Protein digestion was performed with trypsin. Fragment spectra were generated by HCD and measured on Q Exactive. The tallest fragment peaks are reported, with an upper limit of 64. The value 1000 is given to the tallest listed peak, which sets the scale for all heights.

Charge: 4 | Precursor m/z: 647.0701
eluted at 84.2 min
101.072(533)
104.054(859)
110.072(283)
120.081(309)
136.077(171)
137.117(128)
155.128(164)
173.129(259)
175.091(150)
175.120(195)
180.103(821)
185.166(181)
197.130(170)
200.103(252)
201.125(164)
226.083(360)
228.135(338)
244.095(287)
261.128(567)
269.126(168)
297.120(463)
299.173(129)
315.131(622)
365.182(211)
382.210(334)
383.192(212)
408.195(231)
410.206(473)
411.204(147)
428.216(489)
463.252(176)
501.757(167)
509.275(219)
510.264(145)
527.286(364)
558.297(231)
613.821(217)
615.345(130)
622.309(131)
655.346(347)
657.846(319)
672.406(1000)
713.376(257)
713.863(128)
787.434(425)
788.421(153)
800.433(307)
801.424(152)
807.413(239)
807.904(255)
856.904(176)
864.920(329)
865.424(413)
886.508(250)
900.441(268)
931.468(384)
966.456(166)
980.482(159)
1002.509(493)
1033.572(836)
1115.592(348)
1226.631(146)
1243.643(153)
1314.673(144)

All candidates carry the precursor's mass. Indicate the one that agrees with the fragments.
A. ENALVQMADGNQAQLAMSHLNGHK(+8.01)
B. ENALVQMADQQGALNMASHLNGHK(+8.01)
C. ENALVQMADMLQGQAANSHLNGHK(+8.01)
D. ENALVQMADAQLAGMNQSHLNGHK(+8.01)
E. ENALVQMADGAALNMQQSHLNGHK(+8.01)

A, i.e. ENALVQMADGNQAQLAMSHLNGHK(+8.01). Matched b and y ions per candidate: 19 for A, 13 for B, 11 for C, 11 for D and 11 for E.

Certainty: near certain
Annotated peaks: 155.128 y1, 463.252 y4, 800.433 y7, 931.468 y8, 1002.509 y9, 501.757 y9 2+, 1115.592 y10, 558.297 y10 2+, 1243.643 y11, 1314.673 y12, 657.846 y12 2+, 807.413 y15 2+, 864.920 y16 2+, 900.441 y17 2+, 244.095 b2, 315.131 b3, 428.216 b4, 527.286 b5, 655.346 b6, 137.117 y1-H2O, 1226.631 y11-NH3, 613.821 y11-NH3 2+, 226.083 b2-H2O, 297.120 b3-H2O, 410.206 b4-H2O, 509.275 b5-H2O, 510.264 b5-NH3, 200.103 internal QA, 228.135 internal VQ, 299.173 internal NAL, 101.072 immonium Q, 104.054 immonium M, 110.072 immonium H, 865.424 y16 2+ isotope